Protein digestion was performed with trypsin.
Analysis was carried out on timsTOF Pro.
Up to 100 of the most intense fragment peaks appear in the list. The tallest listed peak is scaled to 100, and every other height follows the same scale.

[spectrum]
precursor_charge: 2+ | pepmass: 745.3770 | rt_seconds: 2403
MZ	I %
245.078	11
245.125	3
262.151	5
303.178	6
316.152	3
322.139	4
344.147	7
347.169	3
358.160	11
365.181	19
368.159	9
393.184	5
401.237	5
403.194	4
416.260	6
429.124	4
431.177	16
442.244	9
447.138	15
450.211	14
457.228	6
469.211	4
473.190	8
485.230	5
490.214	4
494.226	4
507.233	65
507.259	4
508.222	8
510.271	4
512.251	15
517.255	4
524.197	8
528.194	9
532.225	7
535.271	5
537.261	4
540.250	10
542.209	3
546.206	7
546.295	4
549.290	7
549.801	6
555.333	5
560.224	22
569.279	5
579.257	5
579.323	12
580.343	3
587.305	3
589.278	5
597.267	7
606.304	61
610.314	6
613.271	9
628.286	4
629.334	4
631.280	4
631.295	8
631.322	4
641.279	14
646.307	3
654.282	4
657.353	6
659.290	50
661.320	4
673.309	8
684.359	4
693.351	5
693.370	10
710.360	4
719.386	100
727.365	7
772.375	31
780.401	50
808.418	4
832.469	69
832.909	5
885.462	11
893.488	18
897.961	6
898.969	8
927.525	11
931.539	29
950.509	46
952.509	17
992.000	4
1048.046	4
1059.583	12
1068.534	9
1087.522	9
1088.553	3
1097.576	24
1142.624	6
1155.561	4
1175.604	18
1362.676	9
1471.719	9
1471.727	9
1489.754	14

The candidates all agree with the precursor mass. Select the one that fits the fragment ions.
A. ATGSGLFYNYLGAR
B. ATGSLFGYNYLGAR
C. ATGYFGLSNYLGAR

ATGYFGLSNYLGAR, labeled C.

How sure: 0.99
Ions assigned:
303.178 → y(3)
416.260 → y(4)
512.251 → a(5)
540.250 → b(5)
549.290 → y(10)^2+
579.257 → b(6)-H2O
579.323 → y(5)
597.267 → b(6)
693.370 → y(6)
710.360 → b(7)
780.401 → y(7)
893.488 → y(8)
950.509 → y(9)
1097.576 → y(10)
1489.754 → precursor
Probably co-isolated: SDIDEVILVGGMSR/2 at m/z 745.88, with y(2) 262.151, b(3) 316.152, b(4) 431.177, y(4) 450.211, y(5) 507.233, b(5) 560.224, y(6) 606.304, b(6) 659.290, y(7) 719.386, b(7) 772.375, y(8) 832.469, b(8) 885.462, y(9) 931.539, y(11) 1175.604